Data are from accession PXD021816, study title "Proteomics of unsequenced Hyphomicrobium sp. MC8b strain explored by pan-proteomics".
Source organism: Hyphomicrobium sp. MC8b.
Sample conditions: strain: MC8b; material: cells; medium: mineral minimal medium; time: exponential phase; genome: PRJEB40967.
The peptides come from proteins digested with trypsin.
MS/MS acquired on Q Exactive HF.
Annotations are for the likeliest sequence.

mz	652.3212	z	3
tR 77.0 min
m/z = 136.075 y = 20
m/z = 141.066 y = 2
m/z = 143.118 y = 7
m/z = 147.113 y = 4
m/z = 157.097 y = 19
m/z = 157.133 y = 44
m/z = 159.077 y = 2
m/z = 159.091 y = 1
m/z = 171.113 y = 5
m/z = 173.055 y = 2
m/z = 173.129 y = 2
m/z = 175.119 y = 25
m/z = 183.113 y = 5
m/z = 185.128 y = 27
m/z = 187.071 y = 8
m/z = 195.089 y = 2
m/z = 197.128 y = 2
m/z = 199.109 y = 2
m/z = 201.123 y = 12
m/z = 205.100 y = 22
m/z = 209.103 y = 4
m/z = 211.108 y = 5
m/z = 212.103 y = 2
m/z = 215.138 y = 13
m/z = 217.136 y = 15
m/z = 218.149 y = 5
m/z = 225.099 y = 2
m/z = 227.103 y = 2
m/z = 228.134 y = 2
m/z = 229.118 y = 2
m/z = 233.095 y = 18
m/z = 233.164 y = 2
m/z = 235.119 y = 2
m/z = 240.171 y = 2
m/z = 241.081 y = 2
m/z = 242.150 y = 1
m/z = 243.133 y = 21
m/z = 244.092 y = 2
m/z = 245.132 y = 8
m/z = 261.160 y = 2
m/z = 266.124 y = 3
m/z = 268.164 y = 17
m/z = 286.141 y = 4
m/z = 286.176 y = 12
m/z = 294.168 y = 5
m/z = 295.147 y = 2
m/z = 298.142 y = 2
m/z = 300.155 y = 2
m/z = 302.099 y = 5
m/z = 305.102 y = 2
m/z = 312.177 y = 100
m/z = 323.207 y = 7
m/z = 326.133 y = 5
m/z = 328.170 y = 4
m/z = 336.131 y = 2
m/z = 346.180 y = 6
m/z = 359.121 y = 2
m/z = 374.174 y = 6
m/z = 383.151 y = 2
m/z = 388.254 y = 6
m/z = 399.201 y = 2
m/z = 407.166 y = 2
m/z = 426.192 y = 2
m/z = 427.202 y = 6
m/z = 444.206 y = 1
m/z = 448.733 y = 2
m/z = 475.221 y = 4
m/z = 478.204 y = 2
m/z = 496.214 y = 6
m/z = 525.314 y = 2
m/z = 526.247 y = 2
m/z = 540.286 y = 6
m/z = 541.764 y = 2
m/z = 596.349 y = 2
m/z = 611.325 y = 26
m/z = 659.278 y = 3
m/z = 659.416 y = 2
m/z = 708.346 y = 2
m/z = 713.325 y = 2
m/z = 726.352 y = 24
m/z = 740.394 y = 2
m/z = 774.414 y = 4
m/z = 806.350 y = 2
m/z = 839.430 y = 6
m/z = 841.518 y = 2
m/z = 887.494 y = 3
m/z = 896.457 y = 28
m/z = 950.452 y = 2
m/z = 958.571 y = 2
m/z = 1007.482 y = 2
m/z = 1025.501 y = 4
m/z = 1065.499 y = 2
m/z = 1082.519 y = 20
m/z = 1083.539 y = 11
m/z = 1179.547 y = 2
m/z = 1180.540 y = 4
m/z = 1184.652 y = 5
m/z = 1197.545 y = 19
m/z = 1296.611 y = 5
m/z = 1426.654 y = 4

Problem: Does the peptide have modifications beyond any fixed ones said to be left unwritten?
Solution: No modification to report.

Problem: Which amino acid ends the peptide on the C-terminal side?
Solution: The residue is arginine (R).

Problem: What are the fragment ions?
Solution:
internal-GL-CO	143.118
a2	157.133
internal-GE-CO	159.077
internal-GL	171.113
internal-DG	173.055
y1	175.119
b2	185.128
internal-GE	187.071
internal-LT-H2O	197.128
internal-EV-CO	201.123
y3-H2O^2	205.100
internal-EV-H2O	211.108
internal-LT	215.138
internal-ML-CO	217.136
internal-EV	229.118
internal-TM	233.095
internal-LE	243.133
internal-GEG	244.092
internal-ML	245.132
b3-H2O	268.164
internal-GLD	286.141
b3	286.176
y2-H2O	294.168
y2-NH3	295.147
internal-EGL	300.155
internal-DGE	302.099
y2	312.177
internal-LTM-H2O	328.170
internal-LTM	346.180
internal-DGEG	359.121
internal-MLE	374.174
b4-H2O	399.201
y3	427.202
y8^2	448.733
internal-TMLE	475.221
y4	540.286
y10^2	541.764
y5	611.325
y6-H2O	708.346
y13^2	713.325
y6	726.352
b7-H2O	740.394
y7	839.430
y8	896.457
y9-H2O	1007.482
y9	1025.501
y10-NH3	1065.499
y10	1082.519
y11-H2O	1179.547
y11	1197.545
y12	1296.611

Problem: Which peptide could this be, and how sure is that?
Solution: ALTMLEVDGEGLDALDHR [confident]

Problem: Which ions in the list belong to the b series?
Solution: b2 and b3.

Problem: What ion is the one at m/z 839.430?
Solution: The identity of the m/z 839.430 peak is y7: the last 7 residues (LDALDHR), charge 1+.

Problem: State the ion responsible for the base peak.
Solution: Ion y2 is the peak at m/z 312.177: the last 2 residues (HR), charge 1+.